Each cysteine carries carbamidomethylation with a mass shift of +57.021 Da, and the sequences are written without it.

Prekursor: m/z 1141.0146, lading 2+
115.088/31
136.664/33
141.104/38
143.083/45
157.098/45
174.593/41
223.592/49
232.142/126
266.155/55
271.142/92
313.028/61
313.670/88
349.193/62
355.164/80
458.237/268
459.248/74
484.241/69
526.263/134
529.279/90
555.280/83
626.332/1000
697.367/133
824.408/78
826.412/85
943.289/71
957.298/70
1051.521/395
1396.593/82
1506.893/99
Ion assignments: 232.142 = y2 | 458.237 = y4 | 529.279 = y5 | 626.332 = y6 | 697.367 = y7 | 826.412 = y8 | 1051.521 = y10 | 526.263 = y10++ | 355.164 = int. PQE
Call: (+43.01)-PCRLCCPATAPQEAPAPEGR, probability 90%
Mods: carbamylation on the N-terminus; Molecular formula: C92H149N31O31S3; Mass error: -2.3 ppm; Share of listed intensity explained: 65%; Cleavages seen: 7 of 19; Protein: Zinc finger protein 428 (ZNF428, Q96B54); Position in protein: 110-129; Precursor neutral mass: 2280.015 Da

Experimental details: This sample is of Homo sapiens origin. The peptide ions were fragmented by HCD.